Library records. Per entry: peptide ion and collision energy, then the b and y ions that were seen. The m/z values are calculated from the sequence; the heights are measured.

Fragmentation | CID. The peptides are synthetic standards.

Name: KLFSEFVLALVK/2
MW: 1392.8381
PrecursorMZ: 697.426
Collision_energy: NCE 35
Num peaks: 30
242.186 6 b2
246.181 7 y2
321.731 1 y6^2
359.265 6 y3
389.255 7 b3
395.265 1 y7^2
426.237 1 b7^2
430.302 12 y4
476.287 3 b4
482.779 3 b8^2
503.303 1 y9^2
518.297 7 b9^2
543.386 13 y5
574.839 3 b10^2
576.837 1 y10^2
605.329 10 b5
624.374 2 b11^2
633.379 1 y11^2
642.455 11 y6
752.398 6 b6
789.523 28 y7
851.466 11 b7
918.566 15 y8
964.550 18 b8
1005.598 49 y9
1035.587 28 b9
1148.671 32 b10
1152.666 100 y10
1247.740 27 b11
1265.750 59 y11

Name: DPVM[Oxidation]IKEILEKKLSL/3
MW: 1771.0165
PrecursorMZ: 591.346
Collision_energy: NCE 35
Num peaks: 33
213.087 3 b2
219.134 5 y2
312.155 7 b3
332.218 2 y3
359.229 3 y6^2
415.210 4 b7^2
415.771 15 y7^2
459.191 9 b4
460.313 21 y4
471.752 7 b8^2
472.313 69 y8^2
528.294 8 b9^2
536.834 10 y9^2
572.275 22 b5
600.882 7 y10^2
657.424 30 y11^2
700.370 13 b6
717.451 23 y6
720.910 10 b12^2
730.941 100 y12^2
777.452 11 b13^2
780.476 37 y13^2
820.968 25 b14^2
829.412 32 b7
830.535 35 y7
942.496 11 b8
943.619 6 y8
1055.581 2 b9
1072.661 1 y9
1184.623 2 b10
1200.756 1 y10
1312.718 1 b11
1313.840 1 y11

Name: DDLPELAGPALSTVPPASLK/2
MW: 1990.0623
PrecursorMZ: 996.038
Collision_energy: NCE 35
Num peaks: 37
344.145 1 b3
347.229 4 y3
418.266 1 y4
441.198 1 b4
515.319 3 y5
542.324 1 y11^2
570.241 1 b5
590.850 1 y12^2
612.372 100 y6
619.361 1 y13^2
654.880 1 y14^2
683.325 5 b6
711.422 4 y15^2
711.440 4 y7
754.362 15 b7
811.383 10 b8
812.488 8 y8
824.469 31 y17^2
881.011 5 y18^2
899.520 16 y9
938.525 1 y19^2
979.473 3 b10
1012.604 3 y10
1083.641 1 y11
1092.557 9 b11
1179.589 3 b12
1180.694 22 y12
1237.715 41 y13
1280.637 1 b13
1308.752 13 y14
1379.705 49 b14
1421.836 3 y15
1476.758 1 b15
1644.848 2 b17
1647.932 1 y17
1731.880 1 b18
1844.964 1 b19